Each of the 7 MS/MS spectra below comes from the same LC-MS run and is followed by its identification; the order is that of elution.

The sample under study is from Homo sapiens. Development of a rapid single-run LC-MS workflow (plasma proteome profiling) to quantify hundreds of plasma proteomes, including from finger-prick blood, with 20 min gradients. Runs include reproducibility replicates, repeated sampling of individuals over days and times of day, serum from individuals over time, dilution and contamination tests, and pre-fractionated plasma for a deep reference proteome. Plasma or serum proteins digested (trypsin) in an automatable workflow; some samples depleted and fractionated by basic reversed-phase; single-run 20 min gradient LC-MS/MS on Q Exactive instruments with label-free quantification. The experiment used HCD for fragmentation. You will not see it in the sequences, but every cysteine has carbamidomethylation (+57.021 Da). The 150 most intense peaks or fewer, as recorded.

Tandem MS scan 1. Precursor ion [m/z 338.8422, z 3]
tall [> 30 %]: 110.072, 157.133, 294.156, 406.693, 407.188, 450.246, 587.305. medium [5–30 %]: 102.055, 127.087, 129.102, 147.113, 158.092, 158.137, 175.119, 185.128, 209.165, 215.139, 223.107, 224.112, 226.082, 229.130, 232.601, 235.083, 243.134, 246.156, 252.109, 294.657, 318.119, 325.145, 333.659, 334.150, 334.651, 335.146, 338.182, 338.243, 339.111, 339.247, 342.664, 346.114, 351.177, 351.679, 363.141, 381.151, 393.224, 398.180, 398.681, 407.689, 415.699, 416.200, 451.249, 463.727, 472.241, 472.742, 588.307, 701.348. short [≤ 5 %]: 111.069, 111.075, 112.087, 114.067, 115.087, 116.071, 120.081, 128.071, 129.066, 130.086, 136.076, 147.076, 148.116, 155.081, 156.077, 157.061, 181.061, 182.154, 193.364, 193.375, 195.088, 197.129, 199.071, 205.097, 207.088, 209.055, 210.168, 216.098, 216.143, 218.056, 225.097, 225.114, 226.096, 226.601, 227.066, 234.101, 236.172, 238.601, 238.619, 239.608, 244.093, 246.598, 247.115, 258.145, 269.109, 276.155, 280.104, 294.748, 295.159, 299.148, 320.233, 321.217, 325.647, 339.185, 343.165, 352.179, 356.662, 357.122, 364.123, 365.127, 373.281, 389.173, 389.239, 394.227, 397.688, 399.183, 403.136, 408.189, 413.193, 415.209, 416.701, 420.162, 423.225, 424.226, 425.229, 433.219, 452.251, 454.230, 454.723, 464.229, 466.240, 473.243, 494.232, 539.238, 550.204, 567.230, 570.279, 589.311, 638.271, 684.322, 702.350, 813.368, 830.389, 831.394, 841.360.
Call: ALENHGFAR
Confidence: 0.99
Formula: C44H67N15O13 | Theoretical neutral mass: 1013.5043 Da | Stretches of unproven order: none
Peak assignments: [(175.12, "y1"), (246.16, "y2"), (393.22, "y3"), (450.25, "y4"), (587.31, "y5"), (294.16, "y5^2+"), (701.35, "y6"), (351.18, "y6^2+"), (830.39, "y7"), (415.70, "y7^2+"), (472.24, "y8^2+"), (185.13, "b2"), (158.09, "y1-NH3"), (229.13, "y2-NH3"), (433.22, "y4-NH3"), (570.28, "y5-NH3"), (684.32, "y6-NH3"), (342.66, "y6-NH3^2+"), (813.37, "y7-NH3"), (406.69, "y7-H2O^2+"), (407.19, "y7-NH3^2+"), (463.73, "y8-NH3^2+"), (157.13, "a2"), (195.09, "int. HG"), (205.10, "int. GF"), (215.14, "int. LE-CO"), (216.10, "int. EN-CO"), (224.11, "int. NH-CO"), (226.08, "int. EN-H2O"), (243.13, "int. LE"), (244.09, "int. EN"), (252.11, "int. NH"), (363.14, "int. ENH-H2O"), (381.15, "int. ENH"), (413.19, "int. HGFA"), (494.23, "int. LENH"), (102.06, "imm(E)"), (110.07, "imm(H)"), (112.09, "imm(R-NH3)"), (120.08, "imm(F)"), (111.08, "imm(H) isotope"), (158.14, "a2 isotope"), (216.14, "int. LE-CO isotope"), (225.11, "int. NH-CO isotope"), (294.66, "y5^2+ isotope"), (295.16, "y5^2+ 2nd isotope"), (343.17, "y6-NH3^2+ isotope"), (351.68, "y6^2+ isotope"), (352.18, "y6^2+ 2nd isotope"), (394.23, "y3 isotope"), (407.69, "y7-NH3^2+ isotope"), (408.19, "y7-NH3^2+ 2nd isotope"), (416.20, "y7^2+ isotope"), (416.70, "y7^2+ 2nd isotope"), (451.25, "y4 isotope"), (452.25, "y4 2nd isotope"), (464.23, "y8-NH3^2+ isotope"), (472.74, "y8^2+ isotope"), (473.24, "y8^2+ 2nd isotope"), (588.31, "y5 isotope"), (589.31, "y5 2nd isotope"), (702.35, "y6 isotope"), (831.39, "y7 isotope")]

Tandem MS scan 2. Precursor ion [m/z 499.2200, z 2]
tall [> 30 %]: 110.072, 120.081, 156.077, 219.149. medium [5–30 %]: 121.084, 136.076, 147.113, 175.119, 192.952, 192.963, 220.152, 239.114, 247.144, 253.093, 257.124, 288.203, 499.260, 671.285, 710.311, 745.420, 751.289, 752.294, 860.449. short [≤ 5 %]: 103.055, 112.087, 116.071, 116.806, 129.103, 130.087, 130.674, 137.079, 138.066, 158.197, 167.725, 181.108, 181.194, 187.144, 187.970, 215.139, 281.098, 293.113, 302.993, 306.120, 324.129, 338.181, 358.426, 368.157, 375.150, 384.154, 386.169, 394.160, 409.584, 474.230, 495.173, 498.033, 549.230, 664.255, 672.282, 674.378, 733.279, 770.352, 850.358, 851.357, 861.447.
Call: FVSDYETH
Confidence: 0.90
Formula: C45H60N10O16 | Theoretical neutral mass: 996.4189 Da | Stretches of unproven order: none
Peak assignments: [(156.08, "y1"), (257.12, "y2"), (386.17, "y3"), (549.23, "y4"), (664.26, "y5"), (751.29, "y6"), (850.36, "y7"), (247.14, "b2"), (138.07, "y1-H2O"), (239.11, "y2-H2O"), (368.16, "y3-H2O"), (733.28, "y6-H2O"), (219.15, "a2"), (293.11, "int. YE"), (394.16, "int. YET"), (495.17, "int. SDYE"), (110.07, "imm(H)"), (120.08, "imm(F)"), (136.08, "imm(Y)"), (121.08, "imm(F) isotope"), (137.08, "imm(Y) isotope"), (220.15, "a2 isotope"), (752.29, "y6 isotope"), (851.36, "y7 isotope")]

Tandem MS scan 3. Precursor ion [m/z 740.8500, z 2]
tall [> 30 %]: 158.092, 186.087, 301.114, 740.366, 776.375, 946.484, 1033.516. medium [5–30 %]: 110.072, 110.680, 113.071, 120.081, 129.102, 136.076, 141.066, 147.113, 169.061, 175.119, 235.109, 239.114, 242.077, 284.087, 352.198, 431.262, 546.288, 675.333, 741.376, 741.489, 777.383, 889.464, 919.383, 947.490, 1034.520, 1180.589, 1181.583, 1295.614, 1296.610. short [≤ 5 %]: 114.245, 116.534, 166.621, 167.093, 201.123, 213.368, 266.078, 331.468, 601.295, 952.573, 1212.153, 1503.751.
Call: NADFSGLTEDNGLK
Confidence: 0.99
Formula: C62H97N17O25 | Theoretical neutral mass: 1479.6842 Da | Stretches of unproven order: N1-A2, N11-L13
Peak assignments: [(147.11, "y1"), (431.26, "y4"), (546.29, "y5"), (675.33, "y6"), (776.38, "y7"), (889.46, "y8"), (946.48, "y9"), (1033.52, "y10"), (1180.59, "y11"), (1295.61, "y12"), (186.09, "b2"), (301.11, "b3"), (129.10, "y1-H2O"), (169.06, "b2-NH3"), (284.09, "b3-NH3"), (158.09, "a2"), (235.11, "int. FS"), (120.08, "imm(F)"), (777.38, "y7 isotope"), (947.49, "y9 isotope"), (1034.52, "y10 isotope"), (1181.58, "y11 isotope"), (1296.61, "y12 isotope")]

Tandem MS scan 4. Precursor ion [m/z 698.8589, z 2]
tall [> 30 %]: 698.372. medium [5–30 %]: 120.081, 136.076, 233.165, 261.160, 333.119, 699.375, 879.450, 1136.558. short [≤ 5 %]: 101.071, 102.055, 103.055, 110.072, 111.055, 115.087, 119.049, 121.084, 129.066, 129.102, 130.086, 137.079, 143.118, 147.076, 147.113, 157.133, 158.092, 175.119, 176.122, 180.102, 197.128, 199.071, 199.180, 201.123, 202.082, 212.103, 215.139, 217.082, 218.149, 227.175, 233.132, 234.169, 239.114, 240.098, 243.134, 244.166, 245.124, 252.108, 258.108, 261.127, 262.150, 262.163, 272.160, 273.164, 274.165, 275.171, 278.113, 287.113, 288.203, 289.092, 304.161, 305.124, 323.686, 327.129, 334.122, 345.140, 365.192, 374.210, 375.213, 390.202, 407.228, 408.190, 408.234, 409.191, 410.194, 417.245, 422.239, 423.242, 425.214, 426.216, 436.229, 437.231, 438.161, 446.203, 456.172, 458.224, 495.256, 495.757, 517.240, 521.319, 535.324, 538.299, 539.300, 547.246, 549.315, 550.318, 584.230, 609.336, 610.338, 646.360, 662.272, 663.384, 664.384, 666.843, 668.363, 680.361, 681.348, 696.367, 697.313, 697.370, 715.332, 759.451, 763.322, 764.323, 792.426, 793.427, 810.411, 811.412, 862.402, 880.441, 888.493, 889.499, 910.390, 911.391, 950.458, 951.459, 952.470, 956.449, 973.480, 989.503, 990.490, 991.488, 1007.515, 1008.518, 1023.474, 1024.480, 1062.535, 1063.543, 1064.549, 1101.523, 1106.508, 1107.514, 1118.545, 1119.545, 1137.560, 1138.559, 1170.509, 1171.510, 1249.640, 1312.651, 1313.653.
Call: FLEQSEQLFGAK
Confidence: 0.99
Formula: C64H97N15O20 | Theoretical neutral mass: 1395.7034 Da | Stretches of unproven order: none
Peak assignments: [(147.11, "y1"), (218.15, "y2"), (275.17, "y3"), (422.24, "y4"), (535.32, "y5"), (663.38, "y6"), (792.43, "y7"), (879.45, "y8"), (1007.52, "y9"), (1136.56, "y10"), (1249.64, "y11"), (261.16, "b2"), (390.20, "b3"), (862.40, "b7"), (129.10, "y1-H2O"), (130.09, "y1-NH3"), (201.12, "y2-NH3"), (646.36, "y6-NH3"), (989.50, "y9-H2O"), (990.49, "y9-NH3"), (495.26, "y9-H2O^2+"), (1118.55, "y10-H2O"), (233.17, "a2"), (129.07, "int. GA"), (199.07, "int. SE-H2O"), (215.14, "int. LE-CO"), (217.08, "int. SE"), (240.10, "int. EQ-H2O"), (243.13, "int. LE"), (258.11, "int. EQ"), (327.13, "int. EQS-H2O"), (345.14, "int. EQS"), (458.22, "int. LEQS"), (101.07, "imm(Q)"), (102.06, "imm(E)"), (120.08, "imm(F)"), (121.08, "imm(F) isotope"), (234.17, "a2 isotope"), (262.16, "b2 isotope"), (423.24, "y4 isotope"), (495.76, "y9-H2O^2+ isotope"), (664.38, "y6 isotope"), (793.43, "y7 isotope"), (991.49, "y9-NH3 isotope"), (1008.52, "y9 isotope"), (1119.55, "y10-H2O isotope"), (1137.56, "y10 isotope"), (1138.56, "y10 2nd isotope")]
Another precursor seems to contribute: IIM[Oxidation]LFTDGGEER [z=2] - y1 175.12, b2 227.18, y2 304.16, b3 374.21, y5 547.25, y6 662.27, y7 763.32, y8 910.39, y9 1023.47, y10 1170.51

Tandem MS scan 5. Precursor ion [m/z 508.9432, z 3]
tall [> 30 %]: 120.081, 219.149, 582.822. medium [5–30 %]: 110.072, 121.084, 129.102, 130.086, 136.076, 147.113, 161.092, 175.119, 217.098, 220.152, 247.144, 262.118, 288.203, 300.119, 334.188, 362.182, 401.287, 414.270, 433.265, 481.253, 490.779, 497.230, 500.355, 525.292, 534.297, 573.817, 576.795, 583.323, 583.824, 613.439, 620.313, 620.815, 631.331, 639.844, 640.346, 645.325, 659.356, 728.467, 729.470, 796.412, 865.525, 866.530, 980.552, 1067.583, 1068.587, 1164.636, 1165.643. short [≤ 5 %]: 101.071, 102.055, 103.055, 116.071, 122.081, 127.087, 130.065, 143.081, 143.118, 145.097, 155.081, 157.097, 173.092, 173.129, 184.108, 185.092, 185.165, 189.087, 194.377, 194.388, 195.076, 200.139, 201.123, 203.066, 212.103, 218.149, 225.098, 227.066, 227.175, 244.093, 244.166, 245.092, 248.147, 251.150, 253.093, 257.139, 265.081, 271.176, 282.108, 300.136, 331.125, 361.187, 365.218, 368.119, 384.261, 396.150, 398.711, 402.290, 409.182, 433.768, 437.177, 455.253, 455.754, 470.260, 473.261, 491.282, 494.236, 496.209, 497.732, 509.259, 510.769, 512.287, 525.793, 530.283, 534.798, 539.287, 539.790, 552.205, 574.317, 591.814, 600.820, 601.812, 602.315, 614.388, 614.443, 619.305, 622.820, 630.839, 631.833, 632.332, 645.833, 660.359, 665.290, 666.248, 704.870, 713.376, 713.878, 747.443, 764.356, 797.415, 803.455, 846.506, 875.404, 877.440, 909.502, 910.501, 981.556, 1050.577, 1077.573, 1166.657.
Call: VFNPSDHDLVLIR
Confidence: 0.99
Formula: C69H109N19O20 | Theoretical neutral mass: 1523.8096 Da | Stretches of unproven order: none
Peak assignments: [(175.12, "y1"), (288.20, "y2"), (401.29, "y3"), (500.36, "y4"), (613.44, "y5"), (728.47, "y6"), (865.53, "y7"), (433.27, "y7^2+"), (980.55, "y8"), (490.78, "y8^2+"), (1067.58, "y9"), (534.30, "y9^2+"), (1164.64, "y10"), (582.82, "y10^2+"), (639.84, "y11^2+"), (713.38, "y12^2+"), (247.14, "b2"), (361.19, "b3"), (271.18, "y2-NH3"), (384.26, "y3-NH3"), (525.29, "y9-H2O^2+"), (573.82, "y10-H2O^2+"), (630.84, "y11-H2O^2+"), (631.33, "y11-NH3^2+"), (704.87, "y12-NH3^2+"), (219.15, "a2"), (157.10, "int. PS-CO"), (184.11, "int. NP-CO"), (185.09, "int. PS"), (203.07, "int. SD"), (212.10, "int. NP"), (225.10, "int. DH-CO"), (227.18, "int. LI"), (253.09, "int. DH"), (262.12, "int. FN"), (282.11, "int. PSD-H2O"), (300.12, "int. PSD"), (368.12, "int. DHD"), (437.18, "int. PSDH"), (552.21, "int. PSDHD"), (665.29, "int. PSDHDL"), (110.07, "imm(H)"), (120.08, "imm(F)"), (121.08, "imm(F) isotope"), (220.15, "a2 isotope"), (248.15, "b2 isotope"), (402.29, "y3 isotope"), (433.77, "y7^2+ isotope"), (491.28, "y8^2+ isotope"), (525.79, "y9-H2O^2+ isotope"), (534.80, "y9^2+ isotope"), (574.32, "y10-H2O^2+ isotope"), (583.32, "y10^2+ isotope"), (583.82, "y10^2+ 2nd isotope"), (614.44, "y5 isotope"), (631.83, "y11-NH3^2+ isotope"), (632.33, "y11-NH3^2+ 2nd isotope"), (640.35, "y11^2+ isotope"), (713.88, "y12^2+ isotope"), (729.47, "y6 isotope"), (866.53, "y7 isotope"), (981.56, "y8 isotope"), (1068.59, "y9 isotope"), (1165.64, "y10 isotope")]

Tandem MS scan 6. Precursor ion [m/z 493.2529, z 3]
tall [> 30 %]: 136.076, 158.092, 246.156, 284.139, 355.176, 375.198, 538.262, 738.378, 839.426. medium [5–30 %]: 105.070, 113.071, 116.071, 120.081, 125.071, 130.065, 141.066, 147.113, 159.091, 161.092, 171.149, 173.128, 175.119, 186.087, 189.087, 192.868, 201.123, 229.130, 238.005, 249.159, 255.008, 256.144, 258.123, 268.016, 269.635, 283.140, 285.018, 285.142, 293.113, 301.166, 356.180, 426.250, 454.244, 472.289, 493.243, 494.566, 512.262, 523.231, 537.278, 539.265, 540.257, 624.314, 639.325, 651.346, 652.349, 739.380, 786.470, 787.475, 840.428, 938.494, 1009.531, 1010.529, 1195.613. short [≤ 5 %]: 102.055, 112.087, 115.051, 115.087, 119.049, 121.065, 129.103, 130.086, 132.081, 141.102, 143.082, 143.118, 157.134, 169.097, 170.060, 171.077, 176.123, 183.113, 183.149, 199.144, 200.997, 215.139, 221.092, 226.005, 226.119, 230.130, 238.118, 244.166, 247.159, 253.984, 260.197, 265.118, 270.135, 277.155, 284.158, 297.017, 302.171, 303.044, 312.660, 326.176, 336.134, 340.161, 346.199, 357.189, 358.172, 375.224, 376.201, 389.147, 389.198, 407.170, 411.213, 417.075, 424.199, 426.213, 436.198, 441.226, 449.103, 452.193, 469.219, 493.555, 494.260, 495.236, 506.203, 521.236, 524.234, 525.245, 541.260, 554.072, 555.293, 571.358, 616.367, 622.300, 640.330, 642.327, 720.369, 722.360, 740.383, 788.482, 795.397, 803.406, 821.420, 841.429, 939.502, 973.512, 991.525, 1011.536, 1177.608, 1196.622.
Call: NAPWAVTSLYEAR
Confidence: 0.99
Formula: C67H100N18O20 | Theoretical neutral mass: 1476.7361 Da | Stretches of unproven order: N1-A2
Peak assignments: [(175.12, "y1"), (246.16, "y2"), (375.20, "y3"), (538.26, "y4"), (269.64, "y4^2+"), (651.35, "y5"), (326.18, "y5^2+"), (738.38, "y6"), (839.43, "y7"), (938.49, "y8"), (1009.53, "y9"), (1195.61, "y10"), (186.09, "b2"), (283.14, "b3"), (469.22, "b4"), (540.26, "b5"), (639.33, "b6"), (229.13, "y2-NH3"), (357.19, "y3-H2O"), (358.17, "y3-NH3"), (521.24, "y4-NH3"), (720.37, "y6-H2O"), (821.42, "y7-H2O"), (411.21, "y7-H2O^2+"), (991.53, "y9-H2O"), (1177.61, "y10-H2O"), (452.19, "b4-NH3"), (523.23, "b5-NH3"), (622.30, "b6-NH3"), (722.36, "b7-H2O"), (158.09, "a2"), (441.23, "a4"), (512.26, "a5"), (739.38, "precursor^2+"), (141.10, "int. AP-CO"), (161.09, "int. TS-CO"), (169.10, "int. AP"), (171.08, "int. TS-H2O"), (173.13, "int. VT-CO"), (183.11, "int. VT-H2O"), (189.09, "int. TS"), (201.12, "int. VT"), (230.13, "int. WA-CO"), (249.16, "int. LY-CO"), (256.14, "int. PW-CO"), (258.12, "int. WA"), (265.12, "int. YE-CO"), (277.16, "int. LY"), (284.14, "int. PW"), (284.16, "int. TSL-H2O"), (293.11, "int. YE"), (302.17, "int. TSL"), (355.18, "int. APW"), (426.21, "int. APWA"), (454.24, "int. PWAV"), (555.29, "int. PWAVT"), (642.33, "int. PWAVTS"), (102.06, "imm(E)"), (112.09, "imm(R-NH3)"), (136.08, "imm(Y)"), (159.09, "imm(W)"), (176.12, "y1 isotope"), (247.16, "y2 isotope"), (270.14, "y4^2+ isotope"), (285.14, "int. PW isotope"), (356.18, "int. APW isotope"), (376.20, "y3 isotope"), (524.23, "b5-NH3 isotope"), (539.27, "y4 isotope"), (541.26, "b5 isotope"), (640.33, "b6 isotope"), (652.35, "y5 isotope"), (840.43, "y7 isotope"), (841.43, "y7 2nd isotope"), (939.50, "y8 isotope"), (1010.53, "y9 isotope"), (1011.54, "y9 2nd isotope"), (1196.62, "y10 isotope")]

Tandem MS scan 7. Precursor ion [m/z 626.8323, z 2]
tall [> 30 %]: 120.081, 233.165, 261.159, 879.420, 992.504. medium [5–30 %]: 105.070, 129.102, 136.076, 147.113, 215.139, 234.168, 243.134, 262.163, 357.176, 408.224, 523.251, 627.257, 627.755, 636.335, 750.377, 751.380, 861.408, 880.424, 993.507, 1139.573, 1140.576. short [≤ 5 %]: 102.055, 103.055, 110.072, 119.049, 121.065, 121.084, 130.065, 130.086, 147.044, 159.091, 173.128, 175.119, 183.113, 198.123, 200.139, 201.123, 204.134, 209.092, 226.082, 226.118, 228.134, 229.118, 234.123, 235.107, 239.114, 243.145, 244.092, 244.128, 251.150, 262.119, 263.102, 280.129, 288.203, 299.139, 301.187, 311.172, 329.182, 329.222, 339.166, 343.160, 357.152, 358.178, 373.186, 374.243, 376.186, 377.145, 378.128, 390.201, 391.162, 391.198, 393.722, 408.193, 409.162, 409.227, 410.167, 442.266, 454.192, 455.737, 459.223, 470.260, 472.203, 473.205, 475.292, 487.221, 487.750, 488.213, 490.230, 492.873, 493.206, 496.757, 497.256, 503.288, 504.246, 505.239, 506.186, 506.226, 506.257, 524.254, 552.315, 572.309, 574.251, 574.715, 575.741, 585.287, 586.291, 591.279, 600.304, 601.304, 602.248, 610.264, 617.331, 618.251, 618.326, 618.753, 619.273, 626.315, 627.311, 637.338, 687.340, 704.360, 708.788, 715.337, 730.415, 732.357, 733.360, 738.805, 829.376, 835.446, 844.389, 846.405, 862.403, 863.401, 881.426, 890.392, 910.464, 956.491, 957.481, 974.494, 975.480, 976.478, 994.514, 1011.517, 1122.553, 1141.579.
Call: LFIENIDFNK
Confidence: 0.99
Formula: C59H89N13O17 | Theoretical neutral mass: 1251.6499 Da | Stretches of unproven order: none
Peak assignments: [(147.11, "y1"), (408.22, "y3"), (523.25, "y4"), (636.34, "y5"), (750.38, "y6"), (879.42, "y7"), (496.76, "y8^2+"), (1139.57, "y9"), (261.16, "b2"), (374.24, "b3"), (503.29, "b4"), (617.33, "b5"), (730.42, "b6"), (992.50, "b8"), (129.10, "y1-H2O"), (130.09, "y1-NH3"), (243.15, "y2-H2O"), (244.13, "y2-NH3"), (391.20, "y3-NH3"), (505.24, "y4-H2O"), (506.23, "y4-NH3"), (861.41, "y7-H2O"), (487.75, "y8-H2O^2+"), (1122.55, "y9-NH3"), (600.30, "b5-NH3"), (974.49, "b8-H2O"), (975.48, "b8-NH3"), (233.17, "a2"), (475.29, "a4"), (200.14, "int. NI-CO"), (201.12, "int. ID-CO"), (215.14, "int. IE-CO"), (226.08, "int. EN-H2O"), (228.13, "int. NI"), (229.12, "int. ID"), (234.12, "int. FN-CO"), (235.11, "int. DF-CO"), (243.13, "int. IE"), (244.09, "int. EN"), (262.12, "int. FN"), (263.10, "int. DF"), (339.17, "int. IEN-H2O"), (343.16, "int. NID"), (357.18, "int. IEN"), (376.19, "int. IDF"), (377.15, "int. DFN"), (390.20, "int. FIE"), (470.26, "int. IENI"), (472.20, "int. ENID"), (490.23, "int. NIDF"), (504.25, "int. FIEN"), (102.06, "imm(E)"), (120.08, "imm(F)"), (121.08, "imm(F) isotope"), (234.17, "a2 isotope"), (262.16, "b2 isotope"), (358.18, "int. IEN isotope"), (409.23, "y3 isotope"), (473.21, "int. ENID isotope"), (524.25, "y4 isotope"), (601.30, "b5-NH3 isotope"), (637.34, "y5 isotope"), (751.38, "y6 isotope"), (880.42, "y7 isotope"), (881.43, "y7 2nd isotope"), (976.48, "b8-NH3 isotope"), (993.51, "b8 isotope"), (994.51, "b8 2nd isotope"), (1140.58, "y9 isotope"), (1141.58, "y9 2nd isotope")]